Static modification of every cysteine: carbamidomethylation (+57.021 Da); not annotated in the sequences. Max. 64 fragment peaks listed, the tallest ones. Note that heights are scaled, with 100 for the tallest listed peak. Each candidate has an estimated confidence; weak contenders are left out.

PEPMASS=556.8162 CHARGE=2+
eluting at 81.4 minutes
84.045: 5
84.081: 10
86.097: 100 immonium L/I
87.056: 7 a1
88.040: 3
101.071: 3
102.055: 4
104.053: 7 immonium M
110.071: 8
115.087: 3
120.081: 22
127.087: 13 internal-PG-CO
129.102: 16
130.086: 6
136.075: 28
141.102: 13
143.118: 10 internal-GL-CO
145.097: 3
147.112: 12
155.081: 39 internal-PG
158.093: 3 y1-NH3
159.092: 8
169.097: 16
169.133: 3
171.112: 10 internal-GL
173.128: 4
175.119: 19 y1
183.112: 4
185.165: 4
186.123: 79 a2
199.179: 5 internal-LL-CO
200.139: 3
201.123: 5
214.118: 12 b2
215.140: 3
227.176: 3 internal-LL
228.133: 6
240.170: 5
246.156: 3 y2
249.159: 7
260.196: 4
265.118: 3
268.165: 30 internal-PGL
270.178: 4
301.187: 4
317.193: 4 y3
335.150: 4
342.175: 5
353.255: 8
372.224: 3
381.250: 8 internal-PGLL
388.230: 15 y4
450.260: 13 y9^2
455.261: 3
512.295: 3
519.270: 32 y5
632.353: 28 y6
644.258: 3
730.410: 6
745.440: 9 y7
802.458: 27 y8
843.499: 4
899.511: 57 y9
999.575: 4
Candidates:
1. NVPGLLMAAAR [99%]
Elemental formula: C48H85N15O13S
Monoisotopic mass: 1111.6172 Da
Mass error: +0.6 ppm
Matched intensity: 67%
Bond coverage: 9 of 10
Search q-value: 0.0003
Measured neutral mass: 1111.618 Da
Stretches of unproven order: N1-V2

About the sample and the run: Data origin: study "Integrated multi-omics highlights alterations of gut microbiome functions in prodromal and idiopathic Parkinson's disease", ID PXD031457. Conditions of this sample: organism: human gut metagenome; material: feces. Enzymatic digestion was performed using trypsin. Instrument: Q Exactive HF.